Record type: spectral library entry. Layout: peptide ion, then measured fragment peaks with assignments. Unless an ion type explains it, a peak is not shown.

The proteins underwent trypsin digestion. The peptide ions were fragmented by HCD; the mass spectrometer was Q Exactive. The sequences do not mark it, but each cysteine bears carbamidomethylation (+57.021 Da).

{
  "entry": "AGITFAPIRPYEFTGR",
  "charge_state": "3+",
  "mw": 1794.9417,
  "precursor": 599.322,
  "mz_array": [120.081,129.066,158.092,175.118,183.149,187.144,197.128,211.144,215.139,221.128,231.113,242.149,249.123,254.150,272.160,325.187,343.198,480.258,609.816,610.317,618.329,645.340,653.847,727.381,768.899,777.905,862.958,863.461,869.414,1008.482],
  "intensity_array": [15,4,4,11,7,4,4,4,8,21,6,10,13,5,8,6,7,10,9,10,62,7,65,72,4,100,5,8,23,5],
  "ann": ["imm. F","b(2)","y(1)-NH3","y(1)","internal-PI-CO","internal-IT-CO","internal-IT-H2O","internal-PI","internal-IT","internal-TF-CO","internal-TF-H2O","b(3)","internal-TF","internal-GIT-H2O","internal-GIT","b(4)-H2O","b(4)","y(4)","y(10)-NH3 2+","y(10)-NH3 2+ iso1","y(10) 2+","y(11)-NH3 2+","y(11) 2+","y(12) 2+","y(13)-H2O 2+","y(13) 2+","y(15) 2+","y(15) 2+ iso1","y(7)","y(8)-NH3"]
}
Certainty: 99%

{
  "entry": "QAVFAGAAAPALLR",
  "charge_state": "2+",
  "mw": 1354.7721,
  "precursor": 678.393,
  "mz_array": [120.081,175.119,200.103,299.171,569.380,640.415,839.503,910.537,1057.618,1156.669],
  "intensity_array": [100,49,40,56,29,30,72,63,71,26],
  "ann": ["imm. F","y(1)","b(2)","b(3)","y(5)","y(6)","y(9)","y(10)","y(11)","y(12)"]
}
Certainty: 99%

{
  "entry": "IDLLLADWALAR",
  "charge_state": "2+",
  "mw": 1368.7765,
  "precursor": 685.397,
  "mz_array": [175.118,185.129,199.180,201.123,227.175,229.117,300.153,342.202,413.238,427.292,430.278,455.284,616.357,731.381,802.419,915.502,1028.586,1141.672,1256.700],
  "intensity_array": [32,11,25,24,22,69,13,100,10,10,9,19,74,41,94,91,34,11,9],
  "ann": ["y(1)","internal-LA","internal-LL-CO","a(2)","internal-LL","b(2)","internal-LAD","b(3)","internal-LLAD","a(4)","y(4)","b(4)","y(5)","y(6)","y(7)","y(8)","y(9)","y(10)","y(11)"]
}
Certainty: 99%

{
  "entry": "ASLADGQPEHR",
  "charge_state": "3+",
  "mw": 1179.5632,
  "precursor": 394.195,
  "mz_array": [110.071,131.081,159.076,175.119,254.149,269.639,312.177,325.158,441.219,538.272,723.353,838.376,909.413],
  "intensity_array": [8,18,22,57,9,14,32,7,9,100,23,15,16],
  "ann": ["imm. H","a(2)","b(2)","y(1)","b(3)-H2O","y(4) 2+","y(2)","y(5)-NH3 2+","y(3)","y(4)","y(6)","y(7)","y(8)"]
}
Certainty: 99%